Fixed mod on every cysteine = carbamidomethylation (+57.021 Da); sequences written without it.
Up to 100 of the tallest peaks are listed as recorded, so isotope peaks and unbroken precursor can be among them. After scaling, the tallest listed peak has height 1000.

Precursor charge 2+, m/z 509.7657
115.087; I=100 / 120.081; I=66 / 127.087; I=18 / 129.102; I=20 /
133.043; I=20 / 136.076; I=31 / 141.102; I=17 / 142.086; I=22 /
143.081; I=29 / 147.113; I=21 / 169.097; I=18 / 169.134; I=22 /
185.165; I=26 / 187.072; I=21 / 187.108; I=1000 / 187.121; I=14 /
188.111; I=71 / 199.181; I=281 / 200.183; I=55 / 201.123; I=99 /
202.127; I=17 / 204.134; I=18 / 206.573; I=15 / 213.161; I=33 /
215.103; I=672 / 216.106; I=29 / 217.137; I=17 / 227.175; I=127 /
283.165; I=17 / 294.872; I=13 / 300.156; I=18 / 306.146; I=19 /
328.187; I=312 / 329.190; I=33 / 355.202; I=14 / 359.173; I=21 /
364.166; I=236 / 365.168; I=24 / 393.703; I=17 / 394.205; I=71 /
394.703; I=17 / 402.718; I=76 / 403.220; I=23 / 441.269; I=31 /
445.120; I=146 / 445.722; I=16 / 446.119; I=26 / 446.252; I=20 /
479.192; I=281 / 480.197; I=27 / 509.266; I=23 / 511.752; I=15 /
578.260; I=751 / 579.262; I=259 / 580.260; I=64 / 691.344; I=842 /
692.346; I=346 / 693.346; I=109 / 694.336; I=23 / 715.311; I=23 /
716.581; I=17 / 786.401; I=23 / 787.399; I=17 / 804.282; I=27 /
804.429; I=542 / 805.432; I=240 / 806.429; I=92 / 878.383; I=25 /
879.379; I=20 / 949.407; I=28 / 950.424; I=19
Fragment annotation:
ion	m/z
y1	147.113
y2	204.134
y3	364.166
y4	479.192
y5	578.260
y6	691.344
y7	804.429
y7++	402.718
b2	215.103
b3	328.187
b4	441.269
y1-H2O	129.102
y7-NH3++	394.205
a2	187.108
internal-VI-CO	185.165
internal-II-CO	199.181
internal-VI	213.161
internal-II	227.175
imm(C(cam))	133.043
a2 iso1	188.111
internal-II-CO iso1	200.183
b2 iso1	216.106
b3 iso1	329.190
y3 iso1	365.168
y7-NH3++ iso1	394.703
y7++ iso1	403.220
y4 iso1	480.197
y5 iso1	579.262
y6 iso1	692.346
y6 iso2	693.346
y7 iso1	805.432
y7 iso2	806.429
Possible identities:
1. DVIIVDCGK: firm, 99%
Chemical formula: C43H75N11O15S
Theoretical neutral mass: 1017.5165 Da
Share of listed intensity explained: 85%
Bonds covered: 7 of 8
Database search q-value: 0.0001
Protein: Peptidyl-prolyl cis-trans isomerase B (Ppib, P24368)
Organism: Rattus norvegicus

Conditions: The sample derives from Rattus norvegicus. Conditions of this sample: strain: Sprague-Dawley; material: primary hippocampal neurons; extract: streptavidin pull-down of biotinylated proteins. Proteolysis was carried out with trypsin. Fragmentation was carried out by HCD.